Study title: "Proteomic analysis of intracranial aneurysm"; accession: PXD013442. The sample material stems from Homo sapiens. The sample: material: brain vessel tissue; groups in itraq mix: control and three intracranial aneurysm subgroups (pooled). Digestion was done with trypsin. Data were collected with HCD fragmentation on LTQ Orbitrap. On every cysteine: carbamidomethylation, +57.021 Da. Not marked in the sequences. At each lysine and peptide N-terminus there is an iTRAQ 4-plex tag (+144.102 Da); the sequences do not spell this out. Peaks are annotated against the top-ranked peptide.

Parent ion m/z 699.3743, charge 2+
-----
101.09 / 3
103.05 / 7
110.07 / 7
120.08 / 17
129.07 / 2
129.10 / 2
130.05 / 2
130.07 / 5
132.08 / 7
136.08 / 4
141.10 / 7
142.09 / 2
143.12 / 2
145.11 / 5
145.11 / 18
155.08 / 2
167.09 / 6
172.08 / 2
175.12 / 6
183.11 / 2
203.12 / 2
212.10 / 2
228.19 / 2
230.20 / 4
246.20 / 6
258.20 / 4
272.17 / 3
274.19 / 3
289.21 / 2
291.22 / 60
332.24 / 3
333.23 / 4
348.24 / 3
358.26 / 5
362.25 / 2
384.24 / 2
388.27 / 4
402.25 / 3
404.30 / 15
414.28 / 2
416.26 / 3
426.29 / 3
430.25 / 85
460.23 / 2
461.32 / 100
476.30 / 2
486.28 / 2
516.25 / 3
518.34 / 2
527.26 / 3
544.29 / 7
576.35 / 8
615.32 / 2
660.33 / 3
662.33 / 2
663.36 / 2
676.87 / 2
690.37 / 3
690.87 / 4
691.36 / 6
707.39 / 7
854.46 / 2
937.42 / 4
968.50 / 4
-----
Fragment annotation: imm. F = 120.08 | a1 = 230.20 | b1 = 258.20 | y1-NH3 = 274.19 | y1 = 291.22 | a3 = 402.25 | y2 = 404.30 | b3 = 430.25 | y3 = 461.32 | b4-NH3 = 527.26 | b4 = 544.29 | y4 = 576.35 | a5 = 663.36 | prec-H2O(2+) = 690.37 | prec-NH3(2+) = 690.87 | b5 = 691.36 | y5 = 707.39 | y6 = 854.46 | b7 = 937.42 | y7 = 968.50
Candidate peptides:
1. IGN[Deamidated]NFMDGLK (confidence 98%)
Elemental formula: C56[13C]6H100N14[15N]2O18S; Mass error: +5.5 ppm; Explained intensity: 68%; Backbone bonds with an ion: 8 of 9; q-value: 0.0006; Observed mass: 1396.734 Da